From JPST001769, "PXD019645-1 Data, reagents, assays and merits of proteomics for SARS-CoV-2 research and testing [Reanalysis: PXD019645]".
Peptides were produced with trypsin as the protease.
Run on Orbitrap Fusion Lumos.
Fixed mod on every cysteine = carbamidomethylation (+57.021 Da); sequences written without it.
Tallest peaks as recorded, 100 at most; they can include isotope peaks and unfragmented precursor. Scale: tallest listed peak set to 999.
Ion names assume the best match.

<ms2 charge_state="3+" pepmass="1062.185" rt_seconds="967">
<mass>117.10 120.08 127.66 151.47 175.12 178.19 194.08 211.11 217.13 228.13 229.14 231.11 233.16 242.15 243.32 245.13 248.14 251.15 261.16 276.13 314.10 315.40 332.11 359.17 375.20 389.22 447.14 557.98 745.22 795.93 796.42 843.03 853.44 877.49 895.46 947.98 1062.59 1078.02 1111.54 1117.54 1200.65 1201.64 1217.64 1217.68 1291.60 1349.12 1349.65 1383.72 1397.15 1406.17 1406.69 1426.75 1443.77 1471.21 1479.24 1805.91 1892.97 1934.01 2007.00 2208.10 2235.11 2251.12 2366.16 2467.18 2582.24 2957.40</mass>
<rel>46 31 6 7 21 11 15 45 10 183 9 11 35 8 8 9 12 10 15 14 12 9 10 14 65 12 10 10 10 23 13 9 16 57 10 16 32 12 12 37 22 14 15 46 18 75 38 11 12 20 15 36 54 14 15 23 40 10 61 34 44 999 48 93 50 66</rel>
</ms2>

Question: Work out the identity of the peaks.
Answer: 175.12 is y1 +R, 877.49 is y7, 1217.68 is y10 +PSR, 1443.77 is y12 +PE, 795.93 is y13++ +F, 1805.91 is y15 +TN, 1892.97 is y16 +S, 2007.00 is y17 +N, 2251.12 is y19 +PF, 2366.16 is y20 +D, 2467.18 is y21 +T, 2582.24 is y22 +D, 1291.60 is y22++, 1349.12 is y23++ +D, 2957.40 is y25 +FL, 228.13 is b2 +VQ, 375.20 is b3 +F, 1200.65 is y10-NH3, 1426.75 is y12-NH3, 1117.54 is y19-NH3++, 1397.15 is y24-NH3++, 211.11 is b2-NH3, 217.13 is int(PF-CO), 233.16 is int(FL-CO), 245.13 is int(PF), 248.14 is int(QF-CO), 261.16 is int(FL), 276.13 is int(QF), 314.10 is int(DDT-H2O), 332.11 is int(DDT), 359.17 is int(PFN), 389.22 is int(QFL), 120.08 is F immonium, 229.14 is b2 13C

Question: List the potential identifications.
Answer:
1. VQFLDDTDPFNSTNFPEPSRPPLFTFR (confidence 99%)

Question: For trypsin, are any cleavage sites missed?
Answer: Zero missed sites.

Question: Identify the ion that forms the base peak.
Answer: m/z 2251.12 is assigned as y19, that is, the last 19 residues (PFNSTNFPEPSRPPLFTFR), charge 1+.

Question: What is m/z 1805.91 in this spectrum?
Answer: The signal at m/z 1805.91 corresponds to y15, namely the last 15 residues (TNFPEPSRPPLFTFR), charge 1+.